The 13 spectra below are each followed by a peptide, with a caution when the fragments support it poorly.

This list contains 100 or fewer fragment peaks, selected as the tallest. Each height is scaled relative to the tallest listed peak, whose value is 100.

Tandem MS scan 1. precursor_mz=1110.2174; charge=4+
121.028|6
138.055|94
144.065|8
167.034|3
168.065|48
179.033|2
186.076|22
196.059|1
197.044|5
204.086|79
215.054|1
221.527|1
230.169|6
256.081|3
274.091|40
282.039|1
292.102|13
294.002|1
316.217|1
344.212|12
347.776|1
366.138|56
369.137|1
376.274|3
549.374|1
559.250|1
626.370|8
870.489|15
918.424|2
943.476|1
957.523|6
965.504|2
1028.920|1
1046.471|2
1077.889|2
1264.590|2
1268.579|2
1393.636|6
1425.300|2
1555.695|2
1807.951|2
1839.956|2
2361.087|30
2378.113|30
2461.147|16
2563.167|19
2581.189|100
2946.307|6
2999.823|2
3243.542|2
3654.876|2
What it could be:
1) (tmt)-NPC(cam)TSEQNC(cam)TSPFSYK(tmt) carrying about 2060 Da of N-glycan of unsettled composition | probable
Neutral mass: 4436.840 Da
Peak assignments:
mz,ion
138.055,ox HexNAc fragment
144.065,ox HexNAc fragment
168.065,ox HexNAc-2H2O
186.076,ox HexNAc-H2O
204.086,ox HexNAc
230.169,cleaved tag
274.091,ox NeuAc-H2O
292.102,ox NeuAc
316.217,a1
344.212,b1
366.138,ox HexHexNAc
376.274,y1
626.370,y3
870.489,y5
918.424,b6
957.523,y6
1046.471,b7
2378.113,Y0
2581.189,Y1
2946.307,Y3

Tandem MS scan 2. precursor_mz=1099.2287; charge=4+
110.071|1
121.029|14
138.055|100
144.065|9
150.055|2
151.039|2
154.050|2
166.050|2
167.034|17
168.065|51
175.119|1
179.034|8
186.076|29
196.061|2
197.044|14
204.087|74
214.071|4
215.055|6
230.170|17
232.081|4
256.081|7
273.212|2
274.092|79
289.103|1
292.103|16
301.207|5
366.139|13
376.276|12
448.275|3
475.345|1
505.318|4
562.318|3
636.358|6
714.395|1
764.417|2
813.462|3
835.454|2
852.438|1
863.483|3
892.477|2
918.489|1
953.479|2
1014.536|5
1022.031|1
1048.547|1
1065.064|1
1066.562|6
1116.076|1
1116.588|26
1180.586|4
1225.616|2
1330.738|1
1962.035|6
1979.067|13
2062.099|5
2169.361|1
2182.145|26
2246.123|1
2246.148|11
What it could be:
1) (tmt)-AFNSTLPTM(ox)AQMEK(tmt) carrying about 2351 Da of N-glycan of unsettled composition | probable
Neutral mass: 4392.886 Da
Peak assignments:
mz,ion
138.055,ox HexNAc fragment
144.065,ox HexNAc fragment
168.065,ox HexNAc-2H2O
186.076,ox HexNAc-H2O
204.087,ox HexNAc
230.170,cleaved tag
273.212,a1
301.207,b1
366.139,ox HexHexNAc
376.276,y1
448.275,b2
505.318,y2
562.318,b3
636.358,y3
764.417,y4
835.454,y5
863.483,b6
918.489,y6-CH4SO
1022.031,Y0^2
1116.588,y8-CH4SO
1180.586,y8
2246.148,Y1

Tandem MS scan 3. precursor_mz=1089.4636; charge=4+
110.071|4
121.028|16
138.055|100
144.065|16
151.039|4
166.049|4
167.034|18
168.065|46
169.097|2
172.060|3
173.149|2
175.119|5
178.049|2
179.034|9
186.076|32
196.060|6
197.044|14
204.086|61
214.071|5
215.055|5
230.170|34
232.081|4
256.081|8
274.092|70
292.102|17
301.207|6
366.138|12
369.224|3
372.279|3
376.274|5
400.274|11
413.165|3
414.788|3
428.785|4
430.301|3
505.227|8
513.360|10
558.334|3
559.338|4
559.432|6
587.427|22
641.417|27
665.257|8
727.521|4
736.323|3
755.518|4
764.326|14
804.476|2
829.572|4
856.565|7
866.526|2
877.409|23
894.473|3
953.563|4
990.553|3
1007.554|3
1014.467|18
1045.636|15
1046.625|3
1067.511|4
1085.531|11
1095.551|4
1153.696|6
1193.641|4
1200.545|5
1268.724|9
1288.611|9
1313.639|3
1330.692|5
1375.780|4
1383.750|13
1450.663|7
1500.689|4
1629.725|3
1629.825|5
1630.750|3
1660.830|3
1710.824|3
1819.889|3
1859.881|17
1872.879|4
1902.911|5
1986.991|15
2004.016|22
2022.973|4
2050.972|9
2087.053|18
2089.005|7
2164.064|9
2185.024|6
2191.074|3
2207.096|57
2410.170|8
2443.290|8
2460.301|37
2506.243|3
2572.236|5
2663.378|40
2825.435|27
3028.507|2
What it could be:
1) (tmt)-C(cam)DC(cam)VIHWINSNK(tmt) plus an N-glycan near 2351 Da; its composition is open | probable
Neutral mass: 4353.825 Da
Peak assignments:
mz,ion
110.071,immonium H
138.055,ox HexNAc fragment
144.065,ox HexNAc fragment
168.065,ox HexNAc-2H2O
186.076,ox HexNAc-H2O
204.086,ox HexNAc
230.170,cleaved tag
366.138,ox HexHexNAc
376.274,y1
505.227,b2
559.338,y3-H2O
665.257,b3
764.326,b4
804.476,y5
877.409,b5
990.553,y6
1014.467,b6
1200.545,b7
1313.639,b8
2004.016,Y0
2207.096,Y1
2410.170,Y2
2572.236,Y3

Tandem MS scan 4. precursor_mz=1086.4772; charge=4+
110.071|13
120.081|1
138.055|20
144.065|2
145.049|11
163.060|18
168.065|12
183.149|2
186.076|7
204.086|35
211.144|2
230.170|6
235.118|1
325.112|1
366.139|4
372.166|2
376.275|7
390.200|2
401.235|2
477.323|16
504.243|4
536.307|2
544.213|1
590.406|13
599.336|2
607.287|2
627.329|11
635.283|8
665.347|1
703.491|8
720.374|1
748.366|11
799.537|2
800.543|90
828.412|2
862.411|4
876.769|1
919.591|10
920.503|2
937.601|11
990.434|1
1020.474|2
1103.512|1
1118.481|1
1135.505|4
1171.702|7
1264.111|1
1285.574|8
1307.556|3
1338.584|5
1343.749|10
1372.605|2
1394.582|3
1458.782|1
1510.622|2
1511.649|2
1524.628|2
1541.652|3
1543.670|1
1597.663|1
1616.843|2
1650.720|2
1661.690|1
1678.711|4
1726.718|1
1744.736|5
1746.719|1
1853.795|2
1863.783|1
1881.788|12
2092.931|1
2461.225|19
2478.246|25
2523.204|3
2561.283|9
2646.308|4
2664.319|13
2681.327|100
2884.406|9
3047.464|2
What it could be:
1) (tmt)-C(cam)NMIN(HexNAc2Hex9)GTDGDSFHPLITK(tmt) | probable
Monoisotopic mass: 4341.8790 Da
Intensity explained: 75%
Bond coverage: 15 of 17
Neutral mass: 4341.880 Da
Peak assignments:
mz,ion
110.071,immonium H
120.081,immonium F
138.055,ox HexNAc fragment
144.065,ox HexNAc fragment
168.065,ox HexNAc-2H2O
183.149,PL-CO internal
186.076,ox HexNAc-H2O
204.086,ox HexNAc
211.144,PL internal
230.170,cleaved tag
235.118,HP internal
366.139,ox HexHexNAc
372.166,SFH internal
376.275,y1
390.200,b1
477.323,y2
504.243,b2
590.406,y3
607.287,a3
635.283,b3
703.491,y4
720.374,a4
748.366,b4
800.543,y5
862.411,b5
919.591,y6-H2O
937.601,y6
1020.474,b7
1118.481,b8-NH3
1135.505,b8
1171.702,y8
1307.556,b10
1343.749,y10
1394.582,b11
1458.782,y11
1524.628,b12-NH3
1541.652,b12
1616.843,y13
1650.720,a13
1661.690,b13-NH3
1678.711,b13
2478.246,Y0
2681.327,Y1
2884.406,Y2

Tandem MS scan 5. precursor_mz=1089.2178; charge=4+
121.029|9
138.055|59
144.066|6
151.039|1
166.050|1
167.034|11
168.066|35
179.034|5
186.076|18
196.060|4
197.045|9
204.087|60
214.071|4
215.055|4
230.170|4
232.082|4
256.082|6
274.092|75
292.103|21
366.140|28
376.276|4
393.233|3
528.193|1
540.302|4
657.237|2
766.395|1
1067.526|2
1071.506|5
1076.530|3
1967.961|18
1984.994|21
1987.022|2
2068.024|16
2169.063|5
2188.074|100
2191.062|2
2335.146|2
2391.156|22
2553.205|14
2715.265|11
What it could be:
1) (tmt)-YFFN(HexNAc4Hex6NeuAc2)LSSMTC(cam)EK(tmt) selected as M+2 | probable
Monoisotopic mass: 4350.8093 Da
Intensity explained: 82%
Bond coverage: 5 of 11
Neutral mass: 4352.842 Da (M+2 peak)
Peak assignments:
mz,ion
138.055,ox HexNAc fragment
144.066,ox HexNAc fragment
168.066,ox HexNAc-2H2O
186.076,ox HexNAc-H2O
204.087,ox HexNAc
230.170,cleaved tag
274.092,ox NeuAc-H2O
292.103,ox NeuAc
366.140,ox HexHexNAc
376.276,y1
393.233,b1
528.193,ox Hex2HexNAc
540.302,b2
657.237,ox HexHexNAcNeuAc
766.395,y4
1071.506,y7
1984.994,Y0
2188.074,Y1
2391.156,Y2
2553.205,Y3
2715.265,Y4

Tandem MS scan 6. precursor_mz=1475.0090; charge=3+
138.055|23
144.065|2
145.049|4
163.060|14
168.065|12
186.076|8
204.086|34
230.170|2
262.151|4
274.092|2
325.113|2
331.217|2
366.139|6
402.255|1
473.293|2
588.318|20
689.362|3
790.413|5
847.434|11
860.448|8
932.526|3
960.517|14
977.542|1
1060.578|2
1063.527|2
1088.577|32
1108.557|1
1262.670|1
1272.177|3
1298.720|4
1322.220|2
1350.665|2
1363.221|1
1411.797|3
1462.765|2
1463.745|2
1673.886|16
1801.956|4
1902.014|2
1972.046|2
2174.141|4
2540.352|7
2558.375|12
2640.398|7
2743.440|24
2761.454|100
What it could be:
1) (tmt)-TAADTTGLQPILNQFTPAN(HexNAc2Hex9)ISR | probable
Monoisotopic mass: 4422.0045 Da
Intensity explained: 73%
Bond coverage: 13 of 21
Neutral mass: 4422.005 Da
Peak assignments:
mz,ion
138.055,ox HexNAc fragment
144.065,ox HexNAc fragment
168.065,ox HexNAc-2H2O
186.076,ox HexNAc-H2O
204.086,ox HexNAc
230.170,cleaved tag
262.151,y2
331.217,b1
366.139,ox HexHexNAc
402.255,b2
473.293,b3
588.318,b4
689.362,b5
790.413,b6
847.434,b7
932.526,a8
960.517,b8
1060.578,a9
1088.577,b9
1298.720,b11
1411.797,b12
1902.014,b16
2558.375,Y0
2761.454,Y1

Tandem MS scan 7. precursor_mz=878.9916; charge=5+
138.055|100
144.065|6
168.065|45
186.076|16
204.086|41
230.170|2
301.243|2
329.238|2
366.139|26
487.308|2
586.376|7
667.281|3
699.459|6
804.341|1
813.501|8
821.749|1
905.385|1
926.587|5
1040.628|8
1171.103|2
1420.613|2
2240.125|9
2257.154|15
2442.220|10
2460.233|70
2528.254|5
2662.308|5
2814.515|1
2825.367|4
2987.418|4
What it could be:
1) (tmt)-VASVININPNTTHSTGSC(cam)R, glycosylated (about 2134 Da of glycan, composition uncertain) | probable
Neutral mass: 4389.922 Da
Peak assignments:
mz,ion
138.055,ox HexNAc fragment
144.065,ox HexNAc fragment
168.065,ox HexNAc-2H2O
186.076,ox HexNAc-H2O
204.086,ox HexNAc
230.170,cleaved tag
301.243,a1
329.238,b1
366.139,ox HexHexNAc
487.308,b3
586.376,b4
667.281,y6
699.459,b5
804.341,y7
813.501,b6
905.385,y8
926.587,b7
1040.628,b8
2257.154,Y0
2460.233,Y1
2825.367,Y3
2987.418,Y4

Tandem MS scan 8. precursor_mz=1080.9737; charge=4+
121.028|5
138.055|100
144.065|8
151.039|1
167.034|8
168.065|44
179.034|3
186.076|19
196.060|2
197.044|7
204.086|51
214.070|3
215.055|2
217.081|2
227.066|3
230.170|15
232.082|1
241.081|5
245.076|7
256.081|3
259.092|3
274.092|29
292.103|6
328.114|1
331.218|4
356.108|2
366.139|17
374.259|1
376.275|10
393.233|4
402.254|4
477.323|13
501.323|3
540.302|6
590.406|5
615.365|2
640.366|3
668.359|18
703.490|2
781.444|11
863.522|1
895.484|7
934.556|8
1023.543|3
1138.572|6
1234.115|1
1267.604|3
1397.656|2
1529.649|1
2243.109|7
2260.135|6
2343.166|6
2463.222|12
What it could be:
1) (tmt)-TAVNC(cam)SSDFDAC(cam)LITK(tmt) with an N-glycan of about 2061 Da, composition not settled | probable
Neutral mass: 4319.866 Da
Peak assignments:
mz,ion
138.055,ox HexNAc fragment
144.065,ox HexNAc fragment
168.065,ox HexNAc-2H2O
186.076,ox HexNAc-H2O
204.086,ox HexNAc
230.170,cleaved tag
331.218,b1
366.139,ox HexHexNAc
374.259,a2
376.275,y1
402.254,b2
477.323,y2
501.323,b3
590.406,y3
615.365,b4
703.490,y4
863.522,y5
934.556,y6
2260.135,Y0
2463.222,Y1

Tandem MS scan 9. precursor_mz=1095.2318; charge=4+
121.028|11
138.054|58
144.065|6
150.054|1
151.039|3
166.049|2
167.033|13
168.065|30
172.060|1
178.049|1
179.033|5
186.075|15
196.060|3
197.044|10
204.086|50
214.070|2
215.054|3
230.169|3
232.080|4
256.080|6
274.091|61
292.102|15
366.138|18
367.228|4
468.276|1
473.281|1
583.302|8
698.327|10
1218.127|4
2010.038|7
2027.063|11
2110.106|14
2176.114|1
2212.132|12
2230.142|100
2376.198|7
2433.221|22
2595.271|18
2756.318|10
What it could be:
1) (tmt)-HTDDLTSLN(HexNAc4Hex5Fuc1NeuAc2)NTLANIR | probable
Monoisotopic mass: 4376.8950 Da
Intensity explained: 79%
Bond coverage: 5 of 15
Neutral mass: 4376.898 Da
Peak assignments:
mz,ion
138.054,ox HexNAc fragment
144.065,ox HexNAc fragment
168.065,ox HexNAc-2H2O
186.075,ox HexNAc-H2O
204.086,ox HexNAc
230.169,cleaved tag
274.091,ox NeuAc-H2O
292.102,ox NeuAc
366.138,ox HexHexNAc
367.228,b1
468.276,b2
473.281,y4
583.302,b3
698.327,b4
2027.063,Y0
2230.142,Y1
2376.198,Y1+Fuc
2433.221,Y2
2595.271,Y3

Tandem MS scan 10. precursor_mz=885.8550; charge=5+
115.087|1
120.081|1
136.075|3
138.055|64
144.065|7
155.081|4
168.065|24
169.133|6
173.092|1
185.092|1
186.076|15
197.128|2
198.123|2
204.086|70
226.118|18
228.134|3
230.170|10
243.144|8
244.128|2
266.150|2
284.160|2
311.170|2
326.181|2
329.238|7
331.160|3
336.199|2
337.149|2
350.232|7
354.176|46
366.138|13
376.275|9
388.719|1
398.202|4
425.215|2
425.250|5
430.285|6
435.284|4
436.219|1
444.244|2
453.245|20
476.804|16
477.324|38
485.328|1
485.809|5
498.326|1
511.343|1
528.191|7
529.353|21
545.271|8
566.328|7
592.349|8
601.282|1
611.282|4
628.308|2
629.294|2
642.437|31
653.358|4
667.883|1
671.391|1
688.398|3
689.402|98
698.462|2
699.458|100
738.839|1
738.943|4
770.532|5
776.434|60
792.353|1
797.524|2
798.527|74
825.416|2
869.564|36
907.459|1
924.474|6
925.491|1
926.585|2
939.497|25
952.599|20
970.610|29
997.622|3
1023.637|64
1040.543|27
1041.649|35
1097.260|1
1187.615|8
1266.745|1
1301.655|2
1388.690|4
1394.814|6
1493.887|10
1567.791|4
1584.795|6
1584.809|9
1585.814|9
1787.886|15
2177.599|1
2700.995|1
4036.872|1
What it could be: unknown
Neutral mass: 4424.239 Da

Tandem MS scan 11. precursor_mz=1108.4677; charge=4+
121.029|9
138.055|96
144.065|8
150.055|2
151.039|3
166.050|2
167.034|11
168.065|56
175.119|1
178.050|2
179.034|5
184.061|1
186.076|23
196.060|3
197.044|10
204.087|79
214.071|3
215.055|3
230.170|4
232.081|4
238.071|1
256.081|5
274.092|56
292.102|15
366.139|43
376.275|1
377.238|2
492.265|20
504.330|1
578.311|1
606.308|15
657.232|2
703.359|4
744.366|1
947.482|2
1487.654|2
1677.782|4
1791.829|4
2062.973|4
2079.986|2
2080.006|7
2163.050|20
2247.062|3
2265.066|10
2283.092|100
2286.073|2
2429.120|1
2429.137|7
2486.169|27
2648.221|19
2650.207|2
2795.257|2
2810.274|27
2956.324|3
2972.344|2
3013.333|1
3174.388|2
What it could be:
1) (tmt)-FDNPPFFQN(HexNAc4Hex5Fuc1NeuAc2)STFSFR | probable
Monoisotopic mass: 4429.8357 Da
Intensity explained: 83%
Bond coverage: 7 of 14
Neutral mass: 4429.842 Da
Peak assignments:
mz,ion
138.055,ox HexNAc fragment
144.065,ox HexNAc fragment
168.065,ox HexNAc-2H2O
175.119,y1
186.076,ox HexNAc-H2O
204.087,ox HexNAc
230.170,cleaved tag
274.092,ox NeuAc-H2O
292.102,ox NeuAc
366.139,ox HexHexNAc
377.238,b1
492.265,b2
578.311,a3
606.308,b3
657.232,ox HexHexNAcNeuAc
703.359,b4
744.366,y6
947.482,b6
2080.006,Y0
2283.092,Y1
2429.137,Y1+Fuc
2486.169,Y2
2648.221,Y3
2810.274,Y4
2972.344,Y5

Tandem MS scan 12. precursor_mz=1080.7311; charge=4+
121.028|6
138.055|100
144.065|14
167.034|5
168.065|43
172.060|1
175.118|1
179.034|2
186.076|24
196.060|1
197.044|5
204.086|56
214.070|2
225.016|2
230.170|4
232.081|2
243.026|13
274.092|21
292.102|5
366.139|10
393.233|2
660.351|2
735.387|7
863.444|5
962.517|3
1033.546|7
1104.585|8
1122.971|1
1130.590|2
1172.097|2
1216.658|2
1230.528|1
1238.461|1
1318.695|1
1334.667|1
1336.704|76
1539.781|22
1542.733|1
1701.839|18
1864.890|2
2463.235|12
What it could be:
1) (tmt)-YVQDQVAAPFQLSNHTGR plus an N-glycan near 2060 Da; its composition is open | probable
Neutral mass: 4318.895 Da
Peak assignments:
mz,ion
138.055,ox HexNAc fragment
144.065,ox HexNAc fragment
168.065,ox HexNAc-2H2O
175.118,y1
186.076,ox HexNAc-H2O
204.086,ox HexNAc
230.170,cleaved tag
274.092,ox NeuAc-H2O
292.102,ox NeuAc
366.139,ox HexHexNAc
393.233,b1
735.387,b4
863.444,b5
962.517,b6
1033.546,b7
1104.585,b8
1130.590,Y0^2
2463.235,Y1

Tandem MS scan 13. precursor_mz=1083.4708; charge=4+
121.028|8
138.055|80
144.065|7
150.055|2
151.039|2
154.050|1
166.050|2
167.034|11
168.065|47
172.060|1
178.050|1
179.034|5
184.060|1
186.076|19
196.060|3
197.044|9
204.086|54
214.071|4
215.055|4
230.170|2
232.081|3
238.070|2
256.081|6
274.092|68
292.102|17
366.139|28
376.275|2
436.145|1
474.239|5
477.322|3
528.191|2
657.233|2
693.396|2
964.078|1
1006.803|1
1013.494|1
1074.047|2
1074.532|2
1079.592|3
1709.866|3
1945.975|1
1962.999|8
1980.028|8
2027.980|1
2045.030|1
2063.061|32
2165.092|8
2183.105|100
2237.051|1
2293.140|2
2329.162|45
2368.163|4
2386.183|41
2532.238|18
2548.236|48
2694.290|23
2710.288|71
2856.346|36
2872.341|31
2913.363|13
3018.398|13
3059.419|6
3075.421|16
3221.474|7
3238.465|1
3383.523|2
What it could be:
1) (tmt)-EDALN(HexNAc4Hex5Fuc1NeuAc2)ETRESETK(tmt) | probable
Monoisotopic mass: 4329.8517 Da
Intensity explained: 74%
Bond coverage: 5 of 12
Neutral mass: 4329.854 Da
Peak assignments:
mz,ion
138.055,ox HexNAc fragment
144.065,ox HexNAc fragment
168.065,ox HexNAc-2H2O
186.076,ox HexNAc-H2O
204.086,ox HexNAc
230.170,cleaved tag
274.092,ox NeuAc-H2O
292.102,ox NeuAc
366.139,ox HexHexNAc
376.275,y1
474.239,b2
477.322,y2
528.191,ox Hex2HexNAc
657.233,ox HexHexNAcNeuAc
693.396,y4
1079.592,y7
1980.028,Y0
2183.105,Y1
2329.162,Y1+Fuc
2386.183,Y2
2532.238,Y2+Fuc
2548.236,Y3
2710.288,Y4
2872.341,Y5

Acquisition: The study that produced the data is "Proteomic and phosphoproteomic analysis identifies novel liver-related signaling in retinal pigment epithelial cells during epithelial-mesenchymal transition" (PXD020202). Source species: Homo sapiens. Digestion was done with trypsin. These spectra were measured on Q Exactive. Processing: isotope clusters collapsed and converted to charge 1; other peaks left as measured.